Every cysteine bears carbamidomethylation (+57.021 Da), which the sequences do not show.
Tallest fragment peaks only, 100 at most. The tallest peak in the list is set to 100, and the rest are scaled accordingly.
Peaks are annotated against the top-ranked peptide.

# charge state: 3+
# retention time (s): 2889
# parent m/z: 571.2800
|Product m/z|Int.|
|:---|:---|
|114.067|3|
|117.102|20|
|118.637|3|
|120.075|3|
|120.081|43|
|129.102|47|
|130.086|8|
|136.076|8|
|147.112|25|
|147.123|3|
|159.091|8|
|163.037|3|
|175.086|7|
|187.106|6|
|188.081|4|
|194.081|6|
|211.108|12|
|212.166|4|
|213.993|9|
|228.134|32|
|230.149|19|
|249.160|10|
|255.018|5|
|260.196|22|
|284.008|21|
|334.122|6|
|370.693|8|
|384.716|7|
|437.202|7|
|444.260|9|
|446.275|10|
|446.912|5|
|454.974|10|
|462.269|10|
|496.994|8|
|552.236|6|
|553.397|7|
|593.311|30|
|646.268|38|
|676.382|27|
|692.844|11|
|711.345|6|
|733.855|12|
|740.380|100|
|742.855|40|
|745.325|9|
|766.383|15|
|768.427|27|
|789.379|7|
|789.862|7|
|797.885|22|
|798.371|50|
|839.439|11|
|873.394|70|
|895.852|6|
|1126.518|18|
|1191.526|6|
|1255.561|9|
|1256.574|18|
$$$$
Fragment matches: y5 (740.380), b8 (873.394), y13-NH3²⁺ (798.371), y1-H2O (129.102), F immonium (120.081), y12²⁺ (742.855), b2 (228.134), y4 (593.311), y5-CH4SO (676.382), y1 (147.112), y2 (260.196), y13-H2O²⁺ (797.885), internal-TK (230.149), y9 (1126.518), b2-NH3 (211.108), y12-H2O²⁺ (733.855), y6 (839.439), y3 (446.275), y10 (1255.561), y5²⁺ (370.693), y1-NH3 (130.086), W immonium (159.091), b8²⁺ (437.202), internal-M(ox)W (334.122)
Candidate sequences:
- VQTKEDGDVFM(ox)WLK | 0.90
Modified residues: oxidation on M11 | Mass error: -6.1 ppm | Backbone bonds with an ion: 9 of 13 | Protein: Protein sel-1 homolog 3 (SEL1L3, Q68CR1) | Protein's organism: Homo sapiens

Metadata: The material is from Homo sapiens. Proteins were cut into peptides with trypsin. The spectra were recorded with HCD fragmentation.